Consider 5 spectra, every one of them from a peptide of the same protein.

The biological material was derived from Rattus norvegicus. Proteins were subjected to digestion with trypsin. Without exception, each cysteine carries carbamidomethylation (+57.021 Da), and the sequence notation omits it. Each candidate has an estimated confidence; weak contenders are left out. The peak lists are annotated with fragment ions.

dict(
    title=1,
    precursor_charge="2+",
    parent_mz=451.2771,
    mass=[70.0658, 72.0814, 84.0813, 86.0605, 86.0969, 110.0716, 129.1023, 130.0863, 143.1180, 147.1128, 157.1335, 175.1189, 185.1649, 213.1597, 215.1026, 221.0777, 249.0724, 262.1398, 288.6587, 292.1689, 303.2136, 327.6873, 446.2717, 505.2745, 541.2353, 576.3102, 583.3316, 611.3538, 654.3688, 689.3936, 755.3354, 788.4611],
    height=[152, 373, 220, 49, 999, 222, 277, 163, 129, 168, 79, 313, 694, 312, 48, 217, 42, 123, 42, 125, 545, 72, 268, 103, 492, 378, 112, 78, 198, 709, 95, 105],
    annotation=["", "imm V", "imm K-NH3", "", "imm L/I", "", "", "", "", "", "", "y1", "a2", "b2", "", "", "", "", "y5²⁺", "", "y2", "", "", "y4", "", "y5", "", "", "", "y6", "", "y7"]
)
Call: IVLASDKR
ID confidence: 0.99

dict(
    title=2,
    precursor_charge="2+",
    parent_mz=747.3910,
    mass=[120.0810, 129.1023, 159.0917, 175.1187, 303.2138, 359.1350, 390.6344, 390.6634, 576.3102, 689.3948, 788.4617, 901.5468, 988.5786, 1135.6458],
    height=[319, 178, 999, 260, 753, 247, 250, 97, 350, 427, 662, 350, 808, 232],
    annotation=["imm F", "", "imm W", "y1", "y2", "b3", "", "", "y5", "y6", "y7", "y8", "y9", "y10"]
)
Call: GDWFSIVLASDKR
ID confidence: 0.99

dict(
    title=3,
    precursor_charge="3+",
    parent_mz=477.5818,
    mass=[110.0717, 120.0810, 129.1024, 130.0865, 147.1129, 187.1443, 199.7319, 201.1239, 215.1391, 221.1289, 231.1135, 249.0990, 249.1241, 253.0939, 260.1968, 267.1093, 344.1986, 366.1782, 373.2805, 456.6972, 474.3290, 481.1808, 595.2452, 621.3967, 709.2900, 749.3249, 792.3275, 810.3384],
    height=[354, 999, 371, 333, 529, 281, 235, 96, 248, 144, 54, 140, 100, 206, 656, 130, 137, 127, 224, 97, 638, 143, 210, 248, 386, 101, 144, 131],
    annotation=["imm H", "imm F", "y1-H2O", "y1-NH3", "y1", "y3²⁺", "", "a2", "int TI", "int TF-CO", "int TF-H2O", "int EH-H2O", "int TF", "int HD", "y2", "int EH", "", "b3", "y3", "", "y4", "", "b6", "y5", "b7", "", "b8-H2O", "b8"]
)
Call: VEHDGGNTFTILK
ID confidence: 0.99

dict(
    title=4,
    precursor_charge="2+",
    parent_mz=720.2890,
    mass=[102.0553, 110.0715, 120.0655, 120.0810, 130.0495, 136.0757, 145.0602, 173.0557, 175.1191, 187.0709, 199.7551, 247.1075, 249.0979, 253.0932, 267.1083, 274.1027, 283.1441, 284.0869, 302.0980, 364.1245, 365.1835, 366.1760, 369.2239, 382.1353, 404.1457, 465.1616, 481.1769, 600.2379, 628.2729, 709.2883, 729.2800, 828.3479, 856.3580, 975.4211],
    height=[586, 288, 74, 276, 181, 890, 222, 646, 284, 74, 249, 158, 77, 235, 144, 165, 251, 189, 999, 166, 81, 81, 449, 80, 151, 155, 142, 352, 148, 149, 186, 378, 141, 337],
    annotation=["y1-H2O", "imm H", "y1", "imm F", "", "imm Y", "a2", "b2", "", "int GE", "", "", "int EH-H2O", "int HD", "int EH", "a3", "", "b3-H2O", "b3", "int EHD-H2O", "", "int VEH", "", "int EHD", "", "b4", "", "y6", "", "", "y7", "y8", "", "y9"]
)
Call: DGEYFVEHDGGNT
ID confidence: 0.99

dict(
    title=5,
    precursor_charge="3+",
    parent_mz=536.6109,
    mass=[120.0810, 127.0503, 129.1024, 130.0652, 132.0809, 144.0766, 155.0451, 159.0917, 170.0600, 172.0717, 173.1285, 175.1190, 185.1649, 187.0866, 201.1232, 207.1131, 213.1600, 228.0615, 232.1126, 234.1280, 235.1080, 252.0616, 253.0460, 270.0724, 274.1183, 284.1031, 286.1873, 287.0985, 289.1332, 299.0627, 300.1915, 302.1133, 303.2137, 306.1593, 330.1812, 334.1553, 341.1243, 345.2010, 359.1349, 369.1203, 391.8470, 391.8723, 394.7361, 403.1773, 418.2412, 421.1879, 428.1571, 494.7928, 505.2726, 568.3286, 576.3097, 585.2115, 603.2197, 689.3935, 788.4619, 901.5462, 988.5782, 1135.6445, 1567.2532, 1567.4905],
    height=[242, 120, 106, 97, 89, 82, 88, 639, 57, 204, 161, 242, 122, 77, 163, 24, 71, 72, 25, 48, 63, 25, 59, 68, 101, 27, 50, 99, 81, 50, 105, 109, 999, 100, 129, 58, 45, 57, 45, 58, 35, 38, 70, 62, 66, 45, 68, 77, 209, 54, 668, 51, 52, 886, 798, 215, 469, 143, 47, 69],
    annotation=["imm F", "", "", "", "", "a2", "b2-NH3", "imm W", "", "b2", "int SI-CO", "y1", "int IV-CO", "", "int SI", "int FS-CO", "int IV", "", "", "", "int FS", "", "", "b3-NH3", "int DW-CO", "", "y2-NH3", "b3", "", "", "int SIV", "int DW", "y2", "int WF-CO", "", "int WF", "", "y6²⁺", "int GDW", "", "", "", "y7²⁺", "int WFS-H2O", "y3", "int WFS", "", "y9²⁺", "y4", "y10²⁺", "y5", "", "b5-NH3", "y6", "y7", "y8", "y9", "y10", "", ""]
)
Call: NGDWFSIVLASDKR
ID confidence: 0.99

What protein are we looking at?
RCG31930 (Mup4, A0A8I6A4R9).

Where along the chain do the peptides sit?
NGDWFSIVLASDKR (35-48), GDWFSIVLASDKR (36-48), IVLASDKR (41-48), DGEYFVEHDGGNT (96-108), VEHDGGNTFTILK (101-113).

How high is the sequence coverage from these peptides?
In residues: 32 of 181, or 18%.